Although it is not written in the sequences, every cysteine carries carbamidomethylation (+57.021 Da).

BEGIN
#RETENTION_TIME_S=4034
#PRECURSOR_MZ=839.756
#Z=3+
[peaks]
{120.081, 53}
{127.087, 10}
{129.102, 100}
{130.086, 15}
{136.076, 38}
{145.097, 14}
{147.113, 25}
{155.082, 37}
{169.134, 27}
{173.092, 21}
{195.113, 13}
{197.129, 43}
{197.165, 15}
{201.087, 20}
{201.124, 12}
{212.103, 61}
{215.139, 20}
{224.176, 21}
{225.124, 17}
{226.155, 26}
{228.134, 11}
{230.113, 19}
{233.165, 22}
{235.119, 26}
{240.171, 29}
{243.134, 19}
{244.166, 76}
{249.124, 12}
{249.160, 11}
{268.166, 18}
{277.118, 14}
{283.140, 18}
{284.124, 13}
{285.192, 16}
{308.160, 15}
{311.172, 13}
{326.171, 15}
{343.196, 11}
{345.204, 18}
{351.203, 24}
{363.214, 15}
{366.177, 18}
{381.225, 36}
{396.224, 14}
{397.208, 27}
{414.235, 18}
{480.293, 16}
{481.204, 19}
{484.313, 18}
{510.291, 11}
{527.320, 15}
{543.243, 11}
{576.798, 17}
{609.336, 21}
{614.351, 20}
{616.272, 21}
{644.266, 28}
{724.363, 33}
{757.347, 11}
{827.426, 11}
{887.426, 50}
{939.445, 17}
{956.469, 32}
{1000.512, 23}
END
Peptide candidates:
#1 [+43.0058]-KIEIGDGAELTAEFLYDEVHPK, 0.99
PTMs: carbamylation on the N-terminus | Monoisotopic mass: 2516.2435 Da | Intensity explained: 51% | Bond coverage: 13 of 21 | From protein: Twinfilin-2 (TWF2, Q6IBS0) | Residues: 294-315 | Species: Homo sapiens | Neutral mass: 2516.246 Da
Interpreted peaks:
147.113,y1 +K
244.166,y2 +P
381.225,y3 +H
480.293,y4 +V
609.336,y5 +E
724.363,y6 +D
887.426,y7 +Y
1000.512,y8 +L
285.192,b2 +[+43.0058]-KI
414.235,b3 +E
527.320,b4 +I
827.426,b8
956.469,b9 +E
129.102,y1-H2O
130.086,y1-NH3
226.155,y2-H2O
363.214,y3-H2O
268.166,b2-NH3
396.224,b3-H2O
397.208,b3-NH3
510.291,b4-NH3
939.445,b9-NH3
576.798,b11-H2O(2+)
366.177,int EVH
481.204,int DEVH
120.081,imm. F
136.076,imm. Y

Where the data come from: Species: Homo sapiens. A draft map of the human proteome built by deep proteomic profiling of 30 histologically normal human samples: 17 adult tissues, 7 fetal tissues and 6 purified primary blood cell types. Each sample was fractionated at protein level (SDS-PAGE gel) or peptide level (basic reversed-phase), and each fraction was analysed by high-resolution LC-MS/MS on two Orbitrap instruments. Sample details: clinical group: histologically normal; time: fetal; material: testis; extract: basic reversed-phase peptide fractionation; method: basic reversed-phase fractionation, LTQ Orbitrap Elite; fraction: 13. The proteins were cleaved with trypsin. Frag. method: HCD.